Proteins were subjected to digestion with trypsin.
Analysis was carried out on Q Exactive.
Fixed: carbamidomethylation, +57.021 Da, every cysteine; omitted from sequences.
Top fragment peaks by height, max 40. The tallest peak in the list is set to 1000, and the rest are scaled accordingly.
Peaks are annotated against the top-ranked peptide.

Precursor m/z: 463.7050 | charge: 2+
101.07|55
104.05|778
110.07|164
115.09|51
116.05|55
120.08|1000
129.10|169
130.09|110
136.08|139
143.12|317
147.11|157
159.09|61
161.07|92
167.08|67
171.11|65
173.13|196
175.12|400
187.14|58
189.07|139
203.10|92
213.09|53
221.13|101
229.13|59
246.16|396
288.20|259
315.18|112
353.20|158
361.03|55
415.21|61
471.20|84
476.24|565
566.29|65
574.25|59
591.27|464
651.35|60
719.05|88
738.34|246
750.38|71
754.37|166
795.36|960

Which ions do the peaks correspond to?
[(104.05, "imm M"), (120.08, "imm F"), (161.07, "a2"), (175.12, "y1"), (189.07, "b2"), (229.13, "y2-NH3"), (246.16, "y2"), (476.24, "y4"), (574.25, "y5-NH3"), (591.27, "y5"), (738.34, "y6"), (795.36, "y7")]

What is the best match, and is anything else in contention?
MGFDTEAR
Posterior probability: 99%

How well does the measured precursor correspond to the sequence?
Calculation gives m/z 463.7055, hence an error of -1.0 ppm.

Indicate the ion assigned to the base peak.
At m/z 120.08 the ion is imm F, which denotes the immonium ion of phenylalanine.

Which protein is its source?
Tetratricopeptide repeat protein (HMPREF9195_01692, A0AA87NT82, Treponema medium), residues 189 to 196.

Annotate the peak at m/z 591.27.
The signal at m/z 591.27 is annotated y5: the last 5 residues (DTEAR), charge 1+.